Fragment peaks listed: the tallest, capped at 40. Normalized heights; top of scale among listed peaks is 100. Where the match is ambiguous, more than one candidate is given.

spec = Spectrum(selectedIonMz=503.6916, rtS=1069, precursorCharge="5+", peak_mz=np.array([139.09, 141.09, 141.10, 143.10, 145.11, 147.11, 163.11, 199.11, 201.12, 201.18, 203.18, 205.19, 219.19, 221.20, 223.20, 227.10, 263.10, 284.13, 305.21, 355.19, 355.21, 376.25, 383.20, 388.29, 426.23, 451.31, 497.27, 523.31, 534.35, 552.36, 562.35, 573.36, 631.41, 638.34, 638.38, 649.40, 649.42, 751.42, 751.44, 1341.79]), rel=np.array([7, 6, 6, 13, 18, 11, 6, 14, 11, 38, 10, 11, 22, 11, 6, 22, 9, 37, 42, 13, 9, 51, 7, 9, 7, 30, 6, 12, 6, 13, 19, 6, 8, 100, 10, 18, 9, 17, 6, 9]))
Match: (itraq8)-AFDLASK(itraq8)PEGVAAPTK(itraq8), probability 99%
Modified residues: an iTRAQ 8-plex tag on the N-terminus, an iTRAQ 8-plex tag on K7 and an iTRAQ 8-plex tag on K16; Molecular formula: C93[13C]21H188N27[15N]3O32; Error: -16.1 ppm; Cleavages seen: 7 of 15; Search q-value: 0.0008
Peak assignments:
  305.21 intact tag
  376.25 b1
  451.31 y1
  523.31 b2
  534.35 y2-H2O
  552.36 y2
  631.41 y3-H2O
  638.34 b3
  751.42 b4
  1341.79 b7

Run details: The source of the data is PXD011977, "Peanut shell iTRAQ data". Taxon: Arachis hypogaea. Experimental condition: run type: fraction series; material: shell; extract: high-pH reversed-phase peptide fraction; itraq channels: mixed treatment conditions. Peptides were generated by digestion with trypsin. The spectra were recorded on TripleTOF 5600.